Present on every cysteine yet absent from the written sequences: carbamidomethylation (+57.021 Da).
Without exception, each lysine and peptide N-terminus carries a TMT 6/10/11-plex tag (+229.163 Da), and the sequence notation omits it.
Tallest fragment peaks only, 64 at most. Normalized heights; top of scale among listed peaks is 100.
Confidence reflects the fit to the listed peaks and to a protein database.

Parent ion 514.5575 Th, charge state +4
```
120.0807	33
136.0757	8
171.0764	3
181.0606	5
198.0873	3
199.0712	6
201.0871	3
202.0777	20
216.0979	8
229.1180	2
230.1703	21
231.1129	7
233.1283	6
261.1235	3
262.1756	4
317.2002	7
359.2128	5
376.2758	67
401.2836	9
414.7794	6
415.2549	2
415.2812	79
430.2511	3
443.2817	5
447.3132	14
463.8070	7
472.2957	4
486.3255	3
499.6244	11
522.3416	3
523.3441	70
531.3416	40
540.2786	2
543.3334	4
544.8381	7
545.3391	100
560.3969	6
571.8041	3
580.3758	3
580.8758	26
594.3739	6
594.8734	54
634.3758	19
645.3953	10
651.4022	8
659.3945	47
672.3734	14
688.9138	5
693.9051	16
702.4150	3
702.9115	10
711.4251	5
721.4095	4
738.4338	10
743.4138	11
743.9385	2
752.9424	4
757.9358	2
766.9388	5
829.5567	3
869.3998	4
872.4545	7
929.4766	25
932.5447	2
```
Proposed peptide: ELKPYVESQFK (high)
Source protein: Alpha/beta hydrolase (EU348_20090, A0A411DSJ0); Position in protein: 138-148; Observed mass: 2054.201 Da; Order not shown by the fragments: none
Identified fragments: b5^2+ at 545.3391, b3^2+ at 415.2812, y2 at 523.3441, y1 at 376.2758, b6^2+ at 594.8734, b7^2+ at 659.3945, imm(F) at 120.0807, tag ion at 230.1703, y3-NH3 at 634.3758, b8-H2O^2+ at 693.9051, y4 at 738.4338, b8^2+ at 702.9115, imm(Y) at 136.0757, y3 at 651.4022, SQ internal at 216.0979, b4^2+ at 463.8070, PY-CO internal at 233.1283, b1 at 359.2128, b9^2+ at 766.9388, y4-NH3 at 721.4095, b2 at 472.2957, y2^2+ at 262.1756, PY internal at 261.1235, b3 at 829.5567, SQ-H2O internal at 198.0873, b9-H2O^2+ at 757.9358, VE internal at 229.1180

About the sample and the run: Source organism: Chryseobacterium sp. P567. The sample: strain: WX1; material: cells; time: 24 h; medium: doxycycline degradation medium. Protease for the digest: trypsin. The instrument in this experiment was Orbitrap Exploris 480; ions were fragmented by HCD.